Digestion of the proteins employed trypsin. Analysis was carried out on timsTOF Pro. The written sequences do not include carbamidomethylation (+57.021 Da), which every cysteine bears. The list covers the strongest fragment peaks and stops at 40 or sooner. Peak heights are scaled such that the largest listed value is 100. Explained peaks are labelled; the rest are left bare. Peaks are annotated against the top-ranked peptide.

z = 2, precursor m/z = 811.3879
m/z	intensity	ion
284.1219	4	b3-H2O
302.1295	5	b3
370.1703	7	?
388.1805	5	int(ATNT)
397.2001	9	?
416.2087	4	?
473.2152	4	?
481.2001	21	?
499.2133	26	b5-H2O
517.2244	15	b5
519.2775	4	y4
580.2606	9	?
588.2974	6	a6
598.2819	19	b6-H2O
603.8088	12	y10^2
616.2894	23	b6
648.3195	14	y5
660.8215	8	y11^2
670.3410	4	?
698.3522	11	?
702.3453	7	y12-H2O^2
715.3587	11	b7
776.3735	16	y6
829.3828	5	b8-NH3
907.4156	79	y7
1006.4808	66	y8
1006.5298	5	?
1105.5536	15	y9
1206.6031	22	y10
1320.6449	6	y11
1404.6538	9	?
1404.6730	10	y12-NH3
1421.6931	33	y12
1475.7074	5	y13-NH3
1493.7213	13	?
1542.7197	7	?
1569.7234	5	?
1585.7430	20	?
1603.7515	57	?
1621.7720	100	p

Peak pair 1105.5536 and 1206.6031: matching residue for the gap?
Delta = 101.0495; match: threonine (T) (residue mass 101.0477).

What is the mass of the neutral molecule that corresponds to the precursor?
First m/z − 1.00728, then × 2: 1620.761 Da.

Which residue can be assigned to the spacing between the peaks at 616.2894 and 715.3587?
A difference of 99.0693 is observed; it matches valine (V), residue mass 99.0684.

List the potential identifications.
{"EATNTVVMQEDEKK": 0.99}

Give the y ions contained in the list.
y4, y5, y6, y7, y8, y9, y10, y11 and y12.

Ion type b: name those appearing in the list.
b3, b5, b6 and b7.